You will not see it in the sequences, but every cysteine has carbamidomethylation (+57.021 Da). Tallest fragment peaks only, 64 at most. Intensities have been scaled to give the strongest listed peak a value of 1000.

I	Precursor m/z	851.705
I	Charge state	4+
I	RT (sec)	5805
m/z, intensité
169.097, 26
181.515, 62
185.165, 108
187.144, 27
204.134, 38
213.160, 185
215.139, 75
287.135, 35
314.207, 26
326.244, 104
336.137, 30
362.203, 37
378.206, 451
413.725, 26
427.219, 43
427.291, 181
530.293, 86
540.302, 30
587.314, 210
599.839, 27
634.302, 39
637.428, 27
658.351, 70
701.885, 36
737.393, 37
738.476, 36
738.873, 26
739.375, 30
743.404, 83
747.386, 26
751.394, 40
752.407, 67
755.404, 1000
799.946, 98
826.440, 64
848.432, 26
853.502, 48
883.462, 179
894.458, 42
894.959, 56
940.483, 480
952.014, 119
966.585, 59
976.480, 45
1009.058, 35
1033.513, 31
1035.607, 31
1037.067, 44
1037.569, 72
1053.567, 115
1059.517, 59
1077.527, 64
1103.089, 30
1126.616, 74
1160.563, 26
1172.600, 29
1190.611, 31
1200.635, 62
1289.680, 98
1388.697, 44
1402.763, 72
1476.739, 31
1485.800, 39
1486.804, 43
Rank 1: LVITPLTDICYITLSQALGMFLGGAPAGPAGTGK (99%)
Modifications: only the fixed ones
Intensity explained: 79%
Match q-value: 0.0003
Protein: Dynein gamma chain, flagellar outer arm (ODA2, Q39575)
Species: Chlamydomonas reinhardtii
Precursor neutral mass: 3402.791 Da
Explained peaks:
ion	m/z
y9	755.40
y12	940.48
y9(2+)	378.21
y7	587.31
b2	213.16
b4	427.29
y11	883.46
y13	1053.57
a2	185.17
b3	326.24
b11	1289.68
y6	530.29
internal IT	215.14
b10	1126.62
b12	1402.76
y8	658.35
y10	826.44
y14	1200.64
b9	966.59
y20(2+) M+1	894.96
b8	853.50
y16	1388.70
internal PLTD	427.22
b13-H2O M+1	1486.80
y20(2+)	894.46
y17(2+)	751.39
b13-H2O	1485.80
y2	204.13
y4	362.20
y9-H2O	737.39
b7	738.48
internal SQA	287.14
internal PLTDI	540.30
internal GMF	336.14
internal IT-CO	187.14
b6	637.43
internal VIT	314.21
internal AP	169.10
y10(2+)	413.73

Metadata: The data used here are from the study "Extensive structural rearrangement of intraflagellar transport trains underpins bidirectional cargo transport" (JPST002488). Organism: Chlamydomonas reinhardtii. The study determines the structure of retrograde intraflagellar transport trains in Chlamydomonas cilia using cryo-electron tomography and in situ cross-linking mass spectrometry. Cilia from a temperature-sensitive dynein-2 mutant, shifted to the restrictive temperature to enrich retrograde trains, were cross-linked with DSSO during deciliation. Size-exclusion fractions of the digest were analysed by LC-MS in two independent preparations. The sample: strain: CC-4422 (dhc1b-3, mt+); genotype: dhc1b-3 temperature-sensitive dynein-2 heavy chain mutant; material: cilia; treatment: 34 °C for 10 hours, in situ DSSO cross-linking; medium: Tris-acetate-phosphate (TAP); extract: DSSO cross-linked peptides, size exclusion chromatography fraction; fraction: SEC B2. Proteins were subjected to digestion with trypsin. Measured on Orbitrap Eclipse.